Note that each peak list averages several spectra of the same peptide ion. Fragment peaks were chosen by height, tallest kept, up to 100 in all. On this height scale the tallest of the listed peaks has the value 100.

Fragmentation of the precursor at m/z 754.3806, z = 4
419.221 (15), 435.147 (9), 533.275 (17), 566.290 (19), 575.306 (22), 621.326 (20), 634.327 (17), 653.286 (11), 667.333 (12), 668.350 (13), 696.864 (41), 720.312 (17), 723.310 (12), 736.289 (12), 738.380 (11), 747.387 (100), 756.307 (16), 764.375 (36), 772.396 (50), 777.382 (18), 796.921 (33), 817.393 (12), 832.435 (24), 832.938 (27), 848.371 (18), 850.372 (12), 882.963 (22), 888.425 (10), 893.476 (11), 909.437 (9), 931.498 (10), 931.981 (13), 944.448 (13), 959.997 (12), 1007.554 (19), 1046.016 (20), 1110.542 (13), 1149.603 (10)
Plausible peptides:
  GTIFFTQEGDGPTAVTGSVSGLKPGLHGFH 99%
Calculated mass: 3013.4934 Da
Cleavages seen: 15 of 29
Protein match: Superoxide dismutase [Cu-Zn] 4AP (SODCC.2, P23346)
Organism: Zea mays
Order not fixed by the main ion series: G1-F4, G9-D10, S18-V19, S20-K23, P24-H30
Annotated peaks: b4 419.221 | b5 566.290 | y11(2+) 575.306 | y19(3+) 621.326 | b6 667.333 | y13(2+) 668.350 | y14(2+) 696.864 | y15-18(2+) 738.380 | y15(2+) 747.387 | y7 764.375 | b7-18 777.382 | y16(2+) 796.921 | y17(2+) 832.435 | y17(2+) 13C 832.938 | y18(2+) 882.963 | y19(2+) 931.498 | y20(2+) 959.997 | y22(2+) 1046.016 | y23(2+) 1110.542 | y11 1149.603

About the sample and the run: The sample analysed here came from Zea mays. Fragmentation technique: CID.